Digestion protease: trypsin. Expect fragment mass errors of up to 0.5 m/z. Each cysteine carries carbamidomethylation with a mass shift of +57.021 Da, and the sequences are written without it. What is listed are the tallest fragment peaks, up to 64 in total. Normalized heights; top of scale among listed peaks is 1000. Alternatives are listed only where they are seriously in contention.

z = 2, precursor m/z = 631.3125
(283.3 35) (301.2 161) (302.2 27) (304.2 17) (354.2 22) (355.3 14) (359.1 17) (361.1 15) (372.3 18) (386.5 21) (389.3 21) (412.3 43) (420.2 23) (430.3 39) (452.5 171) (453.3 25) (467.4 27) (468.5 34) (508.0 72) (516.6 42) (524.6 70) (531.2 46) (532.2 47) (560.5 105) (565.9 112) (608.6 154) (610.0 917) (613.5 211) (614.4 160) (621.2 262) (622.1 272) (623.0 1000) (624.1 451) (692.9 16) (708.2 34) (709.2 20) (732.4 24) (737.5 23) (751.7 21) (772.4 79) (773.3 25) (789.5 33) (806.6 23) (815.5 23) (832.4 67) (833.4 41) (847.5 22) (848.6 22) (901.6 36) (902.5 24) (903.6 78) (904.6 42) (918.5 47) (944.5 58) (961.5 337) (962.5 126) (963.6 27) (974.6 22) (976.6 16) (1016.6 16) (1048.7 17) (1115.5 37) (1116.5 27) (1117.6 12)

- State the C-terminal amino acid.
  Lysine (K).

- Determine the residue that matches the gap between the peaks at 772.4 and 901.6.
  Observed 129.2, residue mass 129.0, matched to glutamate (E).

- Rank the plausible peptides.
  [+43.0058]-VAFERGEEPGK 85%

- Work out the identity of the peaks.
  y3+	301.2
y4+	430.3
y7+	772.4
y8+	901.6
y10++	560.5
b7+	832.4
b8+	961.5
b10+	1115.5
y3-H2O+	283.3
y4-H2O+	412.3
b7-NH3+	815.5
b8-NH3+	944.5
p-H2O++	622.1
y7+ iso1	773.3
b7+ iso1	833.4
y8+ iso1	902.5
b8+ iso1	962.5
b10+ iso1	1116.5

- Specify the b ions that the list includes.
  b7, b8 and b10.

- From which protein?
  ATP-dependent RNA helicase A (DHX9, Q08211, Homo sapiens), residues 457 to 467.

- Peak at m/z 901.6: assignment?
  The m/z 901.6 peak is y8+, meaning the last 8 residues (ERGEEPGK), charge 1+.